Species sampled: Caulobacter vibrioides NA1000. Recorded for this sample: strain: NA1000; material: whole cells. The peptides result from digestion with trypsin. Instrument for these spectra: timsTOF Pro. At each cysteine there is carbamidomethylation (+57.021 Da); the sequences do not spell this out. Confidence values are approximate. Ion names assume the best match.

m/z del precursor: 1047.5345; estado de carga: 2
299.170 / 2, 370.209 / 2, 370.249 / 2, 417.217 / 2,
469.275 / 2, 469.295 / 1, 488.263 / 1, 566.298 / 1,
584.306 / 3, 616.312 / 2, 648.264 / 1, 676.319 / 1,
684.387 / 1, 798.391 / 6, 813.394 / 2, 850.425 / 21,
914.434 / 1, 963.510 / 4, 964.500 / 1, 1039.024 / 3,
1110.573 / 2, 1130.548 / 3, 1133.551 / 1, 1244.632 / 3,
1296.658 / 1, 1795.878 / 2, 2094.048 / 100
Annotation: 417.217 y3+ +NQR | 488.263 y4+ +A | 616.312 y5+ +Q | 850.425 y7+ +PH | 963.510 y8+ +I | 1110.573 y9+ +F | 1296.658 y10+ +W | 813.394 y13++ +DVD | 1795.878 y15+ +VA | 299.170 b4+ | 469.275 b6+ +VA | 584.306 b7+ +D | 798.391 b9+ +VD | 1244.632 b12+ +WFI | 566.298 b7-H2O+ | 1039.024 p-NH3++ | 2094.048 p+ | 676.319 int. PHQANQ
Putative peptide: AGVAVADVDWFIPHQANQR
Conf.: near certain
Formula: C94H140N28O27; Calculated mass: 2093.0443 Da; Precursor error: +4.9 ppm; Share of listed intensity explained: 92%; Backbone bonds with an ion: 10 of 18; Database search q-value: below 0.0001; Protein: Beta-ketoacyl-[acyl-carrier-protein] synthase III (fabH, Q9A8I4)